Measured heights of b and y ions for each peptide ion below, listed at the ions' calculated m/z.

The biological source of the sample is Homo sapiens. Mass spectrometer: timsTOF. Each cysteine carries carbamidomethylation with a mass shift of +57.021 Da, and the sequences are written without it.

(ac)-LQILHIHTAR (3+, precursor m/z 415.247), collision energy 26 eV
347.204 -> I=859 (y(3))
367.706 -> I=999 (y(6)²⁺)
397.245 -> I=236 (b(3))
480.791 -> I=539 (y(8)²⁺)
484.263 -> I=393 (y(4))
597.347 -> I=208 (y(5))
647.388 -> I=438 (b(5))
734.406 -> I=427 (y(6))
847.490 -> I=382 (y(7))
960.574 -> I=668 (y(8))

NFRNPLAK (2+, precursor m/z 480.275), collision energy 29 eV
218.150 -> I=335 (y(2))
262.119 -> I=238 (b(2))
418.220 -> I=224 (b(3))
428.287 -> I=176 (y(4))
532.263 -> I=999 (b(4))
542.330 -> I=140 (y(5))
629.315 -> I=209 (b(5))
698.431 -> I=100 (y(6))
742.399 -> I=376 (b(6))
813.437 -> I=336 (b(7))
845.499 -> I=152 (y(7))

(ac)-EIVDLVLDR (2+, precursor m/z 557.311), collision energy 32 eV
384.213 -> I=818 (b(3))
403.230 -> I=388 (y(3))
499.240 -> I=776 (b(4))
502.298 -> I=503 (y(4))
615.382 -> I=726 (y(5))
730.409 -> I=999 (y(6))

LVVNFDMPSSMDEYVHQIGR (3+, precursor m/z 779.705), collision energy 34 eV
213.160 -> I=250 (b(2))
232.140 -> I=204 (y(2))
312.228 -> I=338 (b(3))
345.224 -> I=232 (y(3))
426.271 -> I=440 (b(4))
473.283 -> I=338 (y(4))
558.775 -> I=411 (y(9)²⁺)
573.340 -> I=299 (b(5))
610.342 -> I=415 (y(5))
624.296 -> I=478 (y(10)²⁺)
667.812 -> I=355 (y(11)²⁺)
688.366 -> I=278 (b(6))
709.410 -> I=264 (y(6))
711.328 -> I=366 (y(12)²⁺)
759.854 -> I=823 (y(13)²⁺)
819.407 -> I=183 (b(7))
825.374 -> I=999 (y(14)²⁺)
872.474 -> I=162 (y(7))
882.888 -> I=559 (y(15)²⁺)
956.422 -> I=366 (y(16)²⁺)
1001.516 -> I=299 (y(8))
1003.492 -> I=165 (b(9))
1013.443 -> I=496 (y(17)²⁺)
1053.487 -> I=162 (b(18)²⁺)
1062.978 -> I=552 (y(18)²⁺)
1112.512 -> I=158 (y(19)²⁺)
1116.543 -> I=155 (y(9))
1247.584 -> I=102 (y(10))
1421.648 -> I=204 (y(12))
1518.701 -> I=155 (y(13))